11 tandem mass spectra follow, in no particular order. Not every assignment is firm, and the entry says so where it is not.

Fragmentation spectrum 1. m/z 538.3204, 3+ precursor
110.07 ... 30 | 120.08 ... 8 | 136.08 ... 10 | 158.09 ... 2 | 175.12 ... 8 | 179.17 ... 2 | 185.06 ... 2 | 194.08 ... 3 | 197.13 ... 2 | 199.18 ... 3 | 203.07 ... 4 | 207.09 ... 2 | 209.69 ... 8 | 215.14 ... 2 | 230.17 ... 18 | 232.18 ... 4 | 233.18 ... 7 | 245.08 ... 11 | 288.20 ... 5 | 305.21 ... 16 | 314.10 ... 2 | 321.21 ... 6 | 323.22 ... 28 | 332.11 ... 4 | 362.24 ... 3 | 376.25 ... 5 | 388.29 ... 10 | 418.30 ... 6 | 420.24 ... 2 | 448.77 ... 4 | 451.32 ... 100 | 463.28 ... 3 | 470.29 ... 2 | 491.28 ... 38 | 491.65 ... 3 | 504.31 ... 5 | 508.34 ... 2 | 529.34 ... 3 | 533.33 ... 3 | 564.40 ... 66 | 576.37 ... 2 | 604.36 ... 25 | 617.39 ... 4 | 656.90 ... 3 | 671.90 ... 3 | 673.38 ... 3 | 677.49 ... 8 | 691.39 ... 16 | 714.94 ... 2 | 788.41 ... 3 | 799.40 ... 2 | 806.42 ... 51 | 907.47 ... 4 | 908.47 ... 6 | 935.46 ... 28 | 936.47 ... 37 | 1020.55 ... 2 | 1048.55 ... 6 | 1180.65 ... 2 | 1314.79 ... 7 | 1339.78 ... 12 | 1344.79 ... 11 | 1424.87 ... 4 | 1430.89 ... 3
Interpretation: (+304.21)-GELSDELLK(+304.21) with an M+1 precursor
Confidence: 99%
Modified residues: a TMTpro tag on the N-terminus and a TMTpro tag on K9 | Molecular formula: C59[13C]14H124N12[15N]4O23 | Cleavages seen: 8 of 8 | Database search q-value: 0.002
Assignments: [(451.32, "y1"), (564.40, "y2"), (806.42, "b5"), (491.28, "b2"), (936.47, "b6 isotope"), (935.46, "b6"), (604.36, "b3"), (691.39, "b4"), (305.21, "cleaved tag"), (245.08, "int DE"), (677.49, "y3"), (908.47, "a6 isotope"), (1048.55, "b7"), (203.07, "int SD"), (907.47, "a6"), (332.11, "int SDE"), (463.28, "a2"), (673.38, "b4-H2O"), (362.24, "b1"), (788.41, "b5-H2O"), (576.37, "a3"), (185.06, "int SD-H2O"), (1020.55, "a7"), (314.10, "int SDE-H2O")]

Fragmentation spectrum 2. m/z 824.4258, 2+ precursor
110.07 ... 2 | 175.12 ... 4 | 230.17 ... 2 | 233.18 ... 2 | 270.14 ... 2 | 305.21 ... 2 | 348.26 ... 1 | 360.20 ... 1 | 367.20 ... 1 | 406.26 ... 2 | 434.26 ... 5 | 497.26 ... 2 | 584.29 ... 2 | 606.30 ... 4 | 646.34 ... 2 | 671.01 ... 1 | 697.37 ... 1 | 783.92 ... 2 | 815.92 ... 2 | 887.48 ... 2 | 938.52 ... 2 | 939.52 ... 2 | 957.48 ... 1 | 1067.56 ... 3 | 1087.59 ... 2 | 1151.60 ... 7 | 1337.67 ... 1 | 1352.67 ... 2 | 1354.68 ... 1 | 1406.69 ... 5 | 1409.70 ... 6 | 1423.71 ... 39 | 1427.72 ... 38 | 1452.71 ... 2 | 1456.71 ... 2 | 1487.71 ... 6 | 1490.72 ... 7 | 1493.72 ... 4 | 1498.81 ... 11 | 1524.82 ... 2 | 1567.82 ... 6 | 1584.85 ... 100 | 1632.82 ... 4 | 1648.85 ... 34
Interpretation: (+304.21)-EM(+15.99)EIQLSHANR
Confidence: 90%
Modified residues: a TMTpro tag on the N-terminus and oxidation on M2 | Molecular formula: C62[13C]7H115N19[15N]2O23S | Cleavages seen: 8 of 10 | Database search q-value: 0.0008
Assignments: [(1151.60, "b7"), (434.26, "b1"), (175.12, "y1"), (1067.56, "y9"), (815.92, "prec-NH3^2+"), (406.26, "a1"), (110.07, "imm. H"), (939.52, "y8 isotope"), (887.48, "b5-CH4SO"), (584.29, "y5"), (305.21, "cleaved tag"), (938.52, "y8"), (497.26, "y4"), (646.34, "b3-CH4SO"), (1087.59, "b7-CH4SO"), (1456.71, "b10-NH3"), (697.37, "y6"), (360.20, "y3")]

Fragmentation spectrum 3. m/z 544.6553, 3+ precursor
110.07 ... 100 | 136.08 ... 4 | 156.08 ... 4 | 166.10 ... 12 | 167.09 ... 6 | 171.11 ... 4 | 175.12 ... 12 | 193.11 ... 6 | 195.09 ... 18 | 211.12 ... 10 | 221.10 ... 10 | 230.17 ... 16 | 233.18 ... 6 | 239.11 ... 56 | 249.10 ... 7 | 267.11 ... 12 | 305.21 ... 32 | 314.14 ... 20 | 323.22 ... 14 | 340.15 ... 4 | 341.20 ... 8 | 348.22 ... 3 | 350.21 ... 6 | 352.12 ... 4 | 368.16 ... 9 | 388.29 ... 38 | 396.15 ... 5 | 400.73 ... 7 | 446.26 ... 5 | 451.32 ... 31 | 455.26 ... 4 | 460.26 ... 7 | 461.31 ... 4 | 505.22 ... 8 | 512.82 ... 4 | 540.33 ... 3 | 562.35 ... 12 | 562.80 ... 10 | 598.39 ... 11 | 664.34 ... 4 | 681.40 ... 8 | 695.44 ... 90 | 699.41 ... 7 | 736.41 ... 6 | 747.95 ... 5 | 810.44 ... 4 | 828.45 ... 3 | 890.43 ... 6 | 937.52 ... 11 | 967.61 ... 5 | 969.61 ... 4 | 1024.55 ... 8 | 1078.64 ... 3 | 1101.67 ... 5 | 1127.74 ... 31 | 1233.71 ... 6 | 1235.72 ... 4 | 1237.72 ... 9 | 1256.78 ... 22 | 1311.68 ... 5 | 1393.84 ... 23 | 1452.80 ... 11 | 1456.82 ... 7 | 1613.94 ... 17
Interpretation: HTHEK(+304.21)PFK(+304.21)
Confidence: 99%
Modified residues: a TMTpro tag on K5 and a TMTpro tag on K8 | Molecular formula: C63[13C]14H120N16[15N]4O18 | Cleavages seen: 7 of 7 | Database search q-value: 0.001
Assignments: [(110.07, "imm. H"), (695.44, "y3"), (239.11, "b2"), (305.21, "cleaved tag"), (451.32, "y1"), (1127.74, "y4"), (1393.84, "y6"), (1256.78, "y5"), (267.11, "int HE"), (562.35, "int EK(+304.21)"), (937.52, "b5"), (598.39, "y2"), (211.12, "a2"), (221.10, "b2-H2O"), (368.16, "int THE"), (505.22, "b4"), (681.40, "int HEK(+304.21)-H2O"), (460.26, "b5-H2O^2+"), (249.10, "int HE-H2O"), (699.41, "int HEK(+304.21)"), (747.95, "y7^2+"), (348.22, "y3^2+")]

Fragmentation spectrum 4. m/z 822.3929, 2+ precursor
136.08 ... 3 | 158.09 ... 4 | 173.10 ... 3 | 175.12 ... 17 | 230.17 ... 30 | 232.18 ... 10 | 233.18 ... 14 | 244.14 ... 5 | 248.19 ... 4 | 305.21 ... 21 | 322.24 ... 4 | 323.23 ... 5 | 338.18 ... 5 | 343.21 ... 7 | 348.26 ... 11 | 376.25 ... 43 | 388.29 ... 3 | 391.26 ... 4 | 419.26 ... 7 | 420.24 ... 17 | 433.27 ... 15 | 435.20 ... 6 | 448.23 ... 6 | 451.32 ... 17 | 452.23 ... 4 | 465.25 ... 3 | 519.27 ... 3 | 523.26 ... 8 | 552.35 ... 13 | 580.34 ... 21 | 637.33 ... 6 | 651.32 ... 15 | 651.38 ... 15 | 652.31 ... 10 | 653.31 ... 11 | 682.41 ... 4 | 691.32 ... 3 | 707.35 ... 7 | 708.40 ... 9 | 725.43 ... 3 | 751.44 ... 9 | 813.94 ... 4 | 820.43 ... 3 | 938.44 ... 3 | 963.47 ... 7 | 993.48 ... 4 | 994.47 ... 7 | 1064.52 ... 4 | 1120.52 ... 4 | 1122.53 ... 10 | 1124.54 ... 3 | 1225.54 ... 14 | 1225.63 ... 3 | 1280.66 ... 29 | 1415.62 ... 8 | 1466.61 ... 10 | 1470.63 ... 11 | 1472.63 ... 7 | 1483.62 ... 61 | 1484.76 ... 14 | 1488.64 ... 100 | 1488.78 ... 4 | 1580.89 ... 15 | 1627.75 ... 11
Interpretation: (+304.21)-NC(+57.02)QLGDQ(+0.98)ANYR
Confidence: 65%
Assignments: [(305.21, "cleaved tag"), (175.12, "y1"), (1225.54, "y10"), (652.31, "y5"), (523.26, "y4"), (419.26, "b1"), (707.35, "b3"), (435.20, "y3-NH3"), (338.18, "y2"), (391.26, "a1"), (158.09, "y1-NH3"), (452.23, "y3"), (136.08, "imm. Y"), (820.43, "b4")]

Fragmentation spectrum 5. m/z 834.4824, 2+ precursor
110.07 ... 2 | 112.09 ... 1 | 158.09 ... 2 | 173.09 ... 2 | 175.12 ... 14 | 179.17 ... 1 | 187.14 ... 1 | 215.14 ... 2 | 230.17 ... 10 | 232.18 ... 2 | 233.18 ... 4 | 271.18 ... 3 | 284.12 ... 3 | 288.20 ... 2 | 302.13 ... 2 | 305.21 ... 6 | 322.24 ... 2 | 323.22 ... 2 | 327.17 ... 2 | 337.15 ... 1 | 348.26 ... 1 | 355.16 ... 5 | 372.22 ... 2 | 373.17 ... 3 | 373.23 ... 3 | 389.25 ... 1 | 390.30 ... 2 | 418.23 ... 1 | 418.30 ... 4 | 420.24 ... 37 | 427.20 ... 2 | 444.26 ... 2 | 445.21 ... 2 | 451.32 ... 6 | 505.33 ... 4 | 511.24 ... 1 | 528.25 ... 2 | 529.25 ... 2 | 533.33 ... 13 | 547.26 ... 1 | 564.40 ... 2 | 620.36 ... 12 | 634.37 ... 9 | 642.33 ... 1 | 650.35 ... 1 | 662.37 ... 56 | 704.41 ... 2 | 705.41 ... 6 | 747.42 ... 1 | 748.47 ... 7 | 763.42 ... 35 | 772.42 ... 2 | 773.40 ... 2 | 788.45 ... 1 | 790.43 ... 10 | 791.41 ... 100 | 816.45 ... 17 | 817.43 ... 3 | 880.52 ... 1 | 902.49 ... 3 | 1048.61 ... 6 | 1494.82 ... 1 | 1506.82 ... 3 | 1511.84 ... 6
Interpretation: (+304.21)-LSDPANW(+15.99)LK(+304.21)
Confidence: 40%
Assignments: [(620.36, "b3"), (748.47, "y3-H2O"), (451.32, "y1"), (305.21, "cleaved tag"), (1048.61, "y6"), (505.33, "b2"), (418.30, "b1"), (902.49, "b6"), (564.40, "y2"), (390.30, "a1"), (788.45, "b5"), (880.52, "y4")]

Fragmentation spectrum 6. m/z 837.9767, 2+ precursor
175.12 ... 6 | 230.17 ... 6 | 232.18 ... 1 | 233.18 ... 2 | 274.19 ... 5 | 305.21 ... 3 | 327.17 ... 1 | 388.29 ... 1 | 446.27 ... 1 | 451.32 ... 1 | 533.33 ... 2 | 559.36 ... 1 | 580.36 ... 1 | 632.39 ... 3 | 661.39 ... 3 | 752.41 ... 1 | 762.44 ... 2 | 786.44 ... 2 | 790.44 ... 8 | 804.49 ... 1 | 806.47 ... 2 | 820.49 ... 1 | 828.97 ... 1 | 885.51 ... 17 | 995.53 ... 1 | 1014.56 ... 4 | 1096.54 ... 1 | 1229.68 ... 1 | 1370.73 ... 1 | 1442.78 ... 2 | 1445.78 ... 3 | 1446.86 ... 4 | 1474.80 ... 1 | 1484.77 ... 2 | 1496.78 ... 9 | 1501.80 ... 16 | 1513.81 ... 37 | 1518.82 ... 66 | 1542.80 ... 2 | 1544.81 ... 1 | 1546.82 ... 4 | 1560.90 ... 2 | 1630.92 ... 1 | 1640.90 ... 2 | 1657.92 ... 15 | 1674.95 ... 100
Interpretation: NNK(+304.21)EPTQLAVTR
Confidence: 90%
Modified residues: a TMTpro tag on K3 | Molecular formula: C65[13C]7H124N20[15N]2O23 | Cleavages seen: 7 of 11 | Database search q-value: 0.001
Assignments: [(1674.95, "prec"), (885.51, "y8"), (790.44, "b4"), (175.12, "y1"), (1446.86, "y10"), (1014.56, "y9"), (661.39, "b3"), (305.21, "cleaved tag"), (1560.90, "y11"), (762.44, "a4"), (446.27, "y4"), (828.97, "prec-H2O^2+"), (1229.68, "b8"), (559.36, "y5")]

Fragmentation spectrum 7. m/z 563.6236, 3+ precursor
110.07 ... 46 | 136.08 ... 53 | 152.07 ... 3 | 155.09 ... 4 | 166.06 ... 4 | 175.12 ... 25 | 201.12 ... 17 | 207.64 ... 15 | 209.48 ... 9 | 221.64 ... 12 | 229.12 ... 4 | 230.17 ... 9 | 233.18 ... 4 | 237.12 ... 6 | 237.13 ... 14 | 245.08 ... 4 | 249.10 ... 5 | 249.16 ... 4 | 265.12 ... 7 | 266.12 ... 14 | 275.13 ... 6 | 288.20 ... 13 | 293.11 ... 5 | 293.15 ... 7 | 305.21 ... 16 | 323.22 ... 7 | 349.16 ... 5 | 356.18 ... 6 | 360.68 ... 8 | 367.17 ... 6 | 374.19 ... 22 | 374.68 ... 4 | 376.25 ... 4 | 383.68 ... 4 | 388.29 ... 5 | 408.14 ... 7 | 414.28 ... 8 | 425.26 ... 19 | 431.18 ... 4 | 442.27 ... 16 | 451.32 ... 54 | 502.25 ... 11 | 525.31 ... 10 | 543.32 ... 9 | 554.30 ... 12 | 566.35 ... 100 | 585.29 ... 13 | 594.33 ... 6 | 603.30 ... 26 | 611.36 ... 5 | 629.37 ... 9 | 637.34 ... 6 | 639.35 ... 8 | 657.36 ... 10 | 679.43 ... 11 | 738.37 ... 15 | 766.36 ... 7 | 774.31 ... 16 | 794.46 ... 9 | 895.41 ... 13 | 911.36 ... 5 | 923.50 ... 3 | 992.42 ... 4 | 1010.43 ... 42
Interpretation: VHHQTYEDIDK(+304.21)
Confidence: 99%
Modified residues: a TMTpro tag on K11 | Molecular formula: C68[13C]7H114N18[15N]2O24 | Cleavages seen: 9 of 10 | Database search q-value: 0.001
Assignments: [(566.35, "y2"), (451.32, "y1"), (136.08, "imm. Y"), (110.07, "imm. H"), (1010.43, "b8"), (603.30, "b5"), (374.19, "b3"), (201.12, "int DI-CO"), (305.21, "cleaved tag"), (738.37, "a6"), (266.12, "int HQ"), (237.13, "b2"), (895.41, "b7"), (585.29, "b5-H2O"), (502.25, "b4"), (679.43, "y3"), (794.46, "y4"), (265.12, "int TY"), (293.15, "b5-H2O^2+"), (408.14, "int YED"), (766.36, "b6"), (237.12, "int TY-CO"), (356.18, "b3-H2O"), (275.13, "int HH"), (367.17, "int HQT"), (349.16, "int HQT-H2O"), (293.11, "int YE"), (374.68, "b6-H2O^2+"), (245.08, "int ED"), (229.12, "int DI"), (383.68, "b6^2+"), (992.42, "b8-H2O"), (923.50, "y5")]

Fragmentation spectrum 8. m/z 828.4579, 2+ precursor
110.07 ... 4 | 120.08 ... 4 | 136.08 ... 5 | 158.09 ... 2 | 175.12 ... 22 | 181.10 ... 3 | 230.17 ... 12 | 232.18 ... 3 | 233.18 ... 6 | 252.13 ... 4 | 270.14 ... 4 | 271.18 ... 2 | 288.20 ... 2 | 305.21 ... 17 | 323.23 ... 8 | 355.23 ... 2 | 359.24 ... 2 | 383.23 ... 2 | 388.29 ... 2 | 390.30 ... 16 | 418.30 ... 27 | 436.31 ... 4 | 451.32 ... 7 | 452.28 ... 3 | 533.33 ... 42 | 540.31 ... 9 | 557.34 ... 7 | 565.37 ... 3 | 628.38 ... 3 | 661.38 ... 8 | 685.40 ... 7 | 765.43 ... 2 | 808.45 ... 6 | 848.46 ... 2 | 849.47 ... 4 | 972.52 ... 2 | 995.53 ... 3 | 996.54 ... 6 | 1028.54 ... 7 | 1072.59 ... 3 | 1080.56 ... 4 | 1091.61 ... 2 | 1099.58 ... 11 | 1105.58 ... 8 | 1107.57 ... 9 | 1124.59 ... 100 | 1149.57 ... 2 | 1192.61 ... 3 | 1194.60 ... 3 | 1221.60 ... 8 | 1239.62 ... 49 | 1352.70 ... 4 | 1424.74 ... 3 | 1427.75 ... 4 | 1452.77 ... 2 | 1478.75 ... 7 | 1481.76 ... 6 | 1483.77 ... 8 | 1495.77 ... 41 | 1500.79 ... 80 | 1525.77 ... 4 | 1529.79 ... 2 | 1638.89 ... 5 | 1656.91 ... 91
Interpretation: (+304.21)-IN(+0.98)QFYGAPTAIR
Confidence: 99%
Modified residues: a TMTpro tag on the N-terminus and deamidation on N2 | Molecular formula: C70[13C]7H119N17[15N]2O21 | Cleavages seen: 10 of 11
Assignments: [(533.33, "b2"), (418.30, "b1"), (175.12, "y1"), (305.21, "cleaved tag"), (390.30, "a1"), (1099.58, "b7"), (540.31, "y5-NH3"), (661.38, "b3"), (1221.60, "y11-NH3"), (1105.58, "y10-H2O"), (557.34, "y5"), (1028.54, "b6"), (685.40, "y7"), (808.45, "b4"), (136.08, "imm. Y"), (120.08, "imm. F"), (270.14, "int APT"), (252.13, "int APT-H2O"), (628.38, "y6"), (995.53, "y9"), (158.09, "y1-NH3"), (359.24, "y3"), (288.20, "y2"), (848.46, "y8"), (383.23, "int PTAI"), (271.18, "y2-NH3")]

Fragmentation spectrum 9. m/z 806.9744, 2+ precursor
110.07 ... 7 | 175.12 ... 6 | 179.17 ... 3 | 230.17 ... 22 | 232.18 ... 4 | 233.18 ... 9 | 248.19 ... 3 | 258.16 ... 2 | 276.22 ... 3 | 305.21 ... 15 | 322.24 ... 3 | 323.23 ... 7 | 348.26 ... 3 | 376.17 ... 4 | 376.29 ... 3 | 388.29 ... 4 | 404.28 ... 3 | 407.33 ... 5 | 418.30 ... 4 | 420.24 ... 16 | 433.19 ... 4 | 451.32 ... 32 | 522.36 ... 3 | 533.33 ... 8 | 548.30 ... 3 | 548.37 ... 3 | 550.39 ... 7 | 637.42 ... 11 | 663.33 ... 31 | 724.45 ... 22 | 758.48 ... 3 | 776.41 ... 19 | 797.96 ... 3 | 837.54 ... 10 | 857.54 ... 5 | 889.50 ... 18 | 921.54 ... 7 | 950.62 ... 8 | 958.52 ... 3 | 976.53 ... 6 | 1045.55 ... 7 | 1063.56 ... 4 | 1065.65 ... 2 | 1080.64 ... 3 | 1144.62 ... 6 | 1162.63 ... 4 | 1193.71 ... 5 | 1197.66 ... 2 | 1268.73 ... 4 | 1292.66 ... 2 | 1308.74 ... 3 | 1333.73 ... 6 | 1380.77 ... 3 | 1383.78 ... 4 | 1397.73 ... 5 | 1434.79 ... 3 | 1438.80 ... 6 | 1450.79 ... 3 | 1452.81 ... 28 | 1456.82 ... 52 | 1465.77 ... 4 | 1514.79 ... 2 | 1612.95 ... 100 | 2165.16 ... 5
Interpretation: (+304.21)-N(+0.98)QDIISSVK(+304.21)
Confidence: 99%
Modified residues: a TMTpro tag on the N-terminus, deamidation on N1 and a TMTpro tag on K9 | Molecular formula: C58[13C]14H123N13[15N]4O23 | Cleavages seen: 8 of 8 | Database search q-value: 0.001
Assignments: [(1612.95, "prec"), (451.32, "y1"), (663.33, "b3"), (724.45, "y4"), (776.41, "b4"), (889.50, "b5"), (420.24, "b1"), (305.21, "cleaved tag"), (637.42, "y3"), (837.54, "y5"), (950.62, "y6"), (533.33, "y7^2+"), (550.39, "y2"), (1045.55, "b7-H2O"), (976.53, "b6"), (1144.62, "b8-H2O"), (1193.71, "y8"), (1063.56, "b7"), (1162.63, "b8"), (958.52, "b6-H2O"), (548.30, "b2"), (797.96, "prec-H2O^2+"), (1065.65, "y7")]

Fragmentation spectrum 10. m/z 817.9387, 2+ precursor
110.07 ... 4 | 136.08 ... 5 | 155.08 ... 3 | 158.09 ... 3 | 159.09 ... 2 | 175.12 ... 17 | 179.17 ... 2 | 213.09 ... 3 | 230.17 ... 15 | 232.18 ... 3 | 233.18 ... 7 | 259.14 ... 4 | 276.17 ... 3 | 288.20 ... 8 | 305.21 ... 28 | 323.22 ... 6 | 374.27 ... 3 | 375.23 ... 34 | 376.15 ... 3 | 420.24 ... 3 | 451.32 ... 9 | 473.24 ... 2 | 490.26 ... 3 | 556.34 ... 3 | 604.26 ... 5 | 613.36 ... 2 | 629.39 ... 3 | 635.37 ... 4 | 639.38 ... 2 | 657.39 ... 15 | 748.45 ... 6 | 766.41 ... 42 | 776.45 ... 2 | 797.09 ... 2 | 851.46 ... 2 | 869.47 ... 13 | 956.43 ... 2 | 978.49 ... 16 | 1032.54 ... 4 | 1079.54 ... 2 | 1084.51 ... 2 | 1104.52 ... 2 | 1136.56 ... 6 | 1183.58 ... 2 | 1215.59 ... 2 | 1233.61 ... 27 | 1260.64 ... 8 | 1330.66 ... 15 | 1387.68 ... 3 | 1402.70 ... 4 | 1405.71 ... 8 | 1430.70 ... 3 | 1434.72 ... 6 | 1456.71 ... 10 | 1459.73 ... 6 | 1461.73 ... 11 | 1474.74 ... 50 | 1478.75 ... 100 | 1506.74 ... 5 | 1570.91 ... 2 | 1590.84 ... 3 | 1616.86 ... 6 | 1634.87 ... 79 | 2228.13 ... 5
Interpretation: (+304.21)-PPGTPDYIDVTR
Confidence: 99%
Modified residues: a TMTpro tag on the N-terminus | Molecular formula: C67[13C]7H116N16[15N]2O23 | Cleavages seen: 10 of 11 | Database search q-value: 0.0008
Assignments: [(1634.87, "prec"), (766.41, "y6"), (375.23, "y3"), (305.21, "cleaved tag"), (1233.61, "y11"), (175.12, "y1"), (978.49, "y8"), (657.39, "b4"), (869.47, "b6"), (1260.64, "b9"), (1136.56, "y10"), (136.08, "imm. Y"), (604.26, "int PDYID"), (259.14, "y2-NH3"), (1032.54, "b7"), (490.26, "y4"), (374.27, "a1"), (629.39, "a4"), (556.34, "b3"), (376.15, "int PDY"), (158.09, "y1-NH3"), (276.17, "y2"), (473.24, "y4-NH3"), (1215.59, "y11-H2O"), (851.46, "b6-H2O"), (1079.54, "y9"), (639.38, "b4-H2O")]

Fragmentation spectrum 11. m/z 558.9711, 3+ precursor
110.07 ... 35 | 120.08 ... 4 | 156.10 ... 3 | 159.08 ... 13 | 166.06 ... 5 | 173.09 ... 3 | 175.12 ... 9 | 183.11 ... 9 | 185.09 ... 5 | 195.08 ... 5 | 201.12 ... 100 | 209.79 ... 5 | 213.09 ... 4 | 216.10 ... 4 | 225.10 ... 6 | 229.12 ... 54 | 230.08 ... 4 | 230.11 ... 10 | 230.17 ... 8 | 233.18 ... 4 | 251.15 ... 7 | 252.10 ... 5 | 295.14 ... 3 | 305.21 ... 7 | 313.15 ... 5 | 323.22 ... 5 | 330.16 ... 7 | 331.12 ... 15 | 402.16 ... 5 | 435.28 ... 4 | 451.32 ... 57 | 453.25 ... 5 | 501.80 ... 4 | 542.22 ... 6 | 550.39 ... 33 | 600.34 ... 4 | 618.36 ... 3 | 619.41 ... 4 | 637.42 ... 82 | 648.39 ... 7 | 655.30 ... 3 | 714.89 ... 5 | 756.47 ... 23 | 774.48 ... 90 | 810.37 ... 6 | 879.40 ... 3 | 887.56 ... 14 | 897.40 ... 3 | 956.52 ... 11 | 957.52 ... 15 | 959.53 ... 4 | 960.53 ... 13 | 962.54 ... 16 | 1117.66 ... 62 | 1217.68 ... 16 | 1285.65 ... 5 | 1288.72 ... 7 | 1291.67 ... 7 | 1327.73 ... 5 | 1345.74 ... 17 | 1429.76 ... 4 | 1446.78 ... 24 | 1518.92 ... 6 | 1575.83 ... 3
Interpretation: VETGATNDIHSVK(+304.21)
Confidence: 99%
Modified residues: a TMTpro tag on K13 | Molecular formula: C65[13C]7H120N18[15N]2O25 | Cleavages seen: 11 of 12 | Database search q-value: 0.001
Assignments: [(201.12, "a2"), (774.48, "y4"), (637.42, "y3"), (451.32, "y1"), (229.12, "b2"), (110.07, "imm. H"), (550.39, "y2"), (1446.78, "y11"), (756.47, "y4-H2O"), (1345.74, "y10"), (1217.68, "y8"), (331.12, "int TND"), (887.56, "y5"), (159.08, "int TG"), (230.11, "int TGA"), (305.21, "cleaved tag"), (1288.72, "y9"), (251.15, "int IH"), (330.16, "b3"), (225.10, "int HS"), (402.16, "int ATND"), (714.89, "y11-H2O^2+"), (1327.73, "y10-H2O"), (501.80, "y6^2+"), (600.34, "y8-H2O^2+"), (230.08, "int ND"), (435.28, "y5-H2O^2+"), (619.41, "y3-H2O"), (1429.76, "y11-NH3"), (216.10, "int TN"), (1575.83, "y12"), (173.09, "int AT"), (655.30, "b7-H2O")]

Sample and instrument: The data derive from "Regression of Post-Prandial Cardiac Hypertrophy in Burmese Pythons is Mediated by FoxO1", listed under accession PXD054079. The sample comes from Python bivittatus. The digesting enzyme was trypsin. MS used: Q Exactive HF-X. Fragment peaks have been charge-reduced to 1+ wherever their charge could be determined.